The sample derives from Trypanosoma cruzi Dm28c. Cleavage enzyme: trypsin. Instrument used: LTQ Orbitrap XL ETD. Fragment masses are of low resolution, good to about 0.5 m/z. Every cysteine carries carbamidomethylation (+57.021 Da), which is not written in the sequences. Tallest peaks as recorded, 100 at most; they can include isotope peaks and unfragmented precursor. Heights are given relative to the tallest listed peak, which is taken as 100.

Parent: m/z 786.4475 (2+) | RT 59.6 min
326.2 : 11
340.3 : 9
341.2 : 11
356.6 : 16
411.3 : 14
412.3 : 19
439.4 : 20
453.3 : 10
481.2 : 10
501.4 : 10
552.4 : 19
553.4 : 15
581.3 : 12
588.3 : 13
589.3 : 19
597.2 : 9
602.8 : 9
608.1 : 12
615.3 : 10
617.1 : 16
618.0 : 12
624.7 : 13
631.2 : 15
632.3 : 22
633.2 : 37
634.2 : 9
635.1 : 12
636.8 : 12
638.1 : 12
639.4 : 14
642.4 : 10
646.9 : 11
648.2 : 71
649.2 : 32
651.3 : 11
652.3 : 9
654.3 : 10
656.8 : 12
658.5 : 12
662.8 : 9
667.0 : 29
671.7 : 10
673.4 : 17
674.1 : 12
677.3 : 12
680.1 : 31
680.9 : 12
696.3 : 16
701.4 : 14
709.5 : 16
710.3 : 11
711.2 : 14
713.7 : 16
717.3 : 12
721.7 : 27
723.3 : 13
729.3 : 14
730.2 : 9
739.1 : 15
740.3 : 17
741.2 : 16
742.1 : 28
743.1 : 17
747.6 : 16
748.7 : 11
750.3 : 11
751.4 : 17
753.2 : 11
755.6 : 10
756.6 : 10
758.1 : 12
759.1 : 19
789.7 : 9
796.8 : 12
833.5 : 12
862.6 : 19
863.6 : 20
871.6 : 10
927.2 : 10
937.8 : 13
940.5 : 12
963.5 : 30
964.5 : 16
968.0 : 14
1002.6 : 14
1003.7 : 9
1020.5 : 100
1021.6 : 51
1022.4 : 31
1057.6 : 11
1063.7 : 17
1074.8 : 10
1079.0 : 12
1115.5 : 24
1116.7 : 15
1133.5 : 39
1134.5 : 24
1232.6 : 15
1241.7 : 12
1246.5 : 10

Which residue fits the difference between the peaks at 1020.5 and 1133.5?
The match is leucine or isoleucine (L/I): gap 113.0, residue mass 113.1.

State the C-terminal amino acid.
Lysine, i.e. K.

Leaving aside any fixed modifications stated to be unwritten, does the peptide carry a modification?
Nope.

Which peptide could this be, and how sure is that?
LLLVIGTDTDEALAK [near certain]

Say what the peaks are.
340.3 b3, 411.3 a4, 439.4 b4, 552.4 b5, 617.1 y12²⁺, 862.6 y8, 963.5 y9, 964.5 y9 M+1, 1020.5 y10, 1021.6 y10 M+1, 1133.5 y11, 1134.5 y11 M+1, 1232.6 y12, 1241.7 b12